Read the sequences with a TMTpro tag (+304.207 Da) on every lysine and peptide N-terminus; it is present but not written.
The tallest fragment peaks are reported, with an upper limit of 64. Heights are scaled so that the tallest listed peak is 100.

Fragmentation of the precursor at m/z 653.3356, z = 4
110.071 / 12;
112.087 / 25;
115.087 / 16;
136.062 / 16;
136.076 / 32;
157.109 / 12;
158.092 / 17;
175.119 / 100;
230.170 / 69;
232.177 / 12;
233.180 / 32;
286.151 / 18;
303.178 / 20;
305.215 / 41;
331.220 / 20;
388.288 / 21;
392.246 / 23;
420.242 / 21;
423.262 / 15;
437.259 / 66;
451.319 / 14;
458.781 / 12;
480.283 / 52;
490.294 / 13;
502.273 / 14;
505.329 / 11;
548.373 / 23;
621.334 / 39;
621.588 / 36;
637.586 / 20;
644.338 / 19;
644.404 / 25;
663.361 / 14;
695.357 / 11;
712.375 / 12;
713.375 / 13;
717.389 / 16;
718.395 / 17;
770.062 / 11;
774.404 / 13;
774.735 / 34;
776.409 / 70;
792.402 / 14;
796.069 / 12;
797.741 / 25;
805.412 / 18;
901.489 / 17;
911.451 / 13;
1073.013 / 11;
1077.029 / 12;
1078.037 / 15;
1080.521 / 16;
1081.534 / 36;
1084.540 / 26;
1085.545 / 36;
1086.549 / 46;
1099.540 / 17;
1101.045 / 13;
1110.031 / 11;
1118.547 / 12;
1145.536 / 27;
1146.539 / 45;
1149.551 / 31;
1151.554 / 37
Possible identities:
- SIRPDNM(+15.99)SEYSKQM(+15.99)QR - 0.90
Chemical formula: C96[13C]14H182N28[15N]4O36S2 | Monoisotopic mass: 2609.3187 Da | Error: -2.1 ppm | Neutral mass: 2609.313 Da
Fragment matches: 112.087 (imm(R-17)), 136.076 (imm(Y)), 157.109 (y1-18), 158.092 (y1-17), 175.119 (y1), 286.151 (y2-17), 303.178 (y2), 305.215 (tag ion), 331.220 (b3^2), 392.246 (b1), 437.259 (b5^2), 505.329 (b2), 644.404 (b3-17), 663.361 (y8-64^2), 695.357 (y8^2), 770.062 (b14^3), 1101.045 (y15-18^2)

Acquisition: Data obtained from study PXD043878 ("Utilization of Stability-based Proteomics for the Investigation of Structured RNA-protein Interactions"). The sample is from Homo sapiens. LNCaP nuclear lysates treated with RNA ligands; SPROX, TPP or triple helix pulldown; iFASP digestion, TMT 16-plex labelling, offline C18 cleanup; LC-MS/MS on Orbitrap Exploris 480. Sample conditions: strain: LNCaP; material: nuclear lysate. Proteolytic enzyme: trypsin. Measured on Orbitrap Exploris 480 (HCD).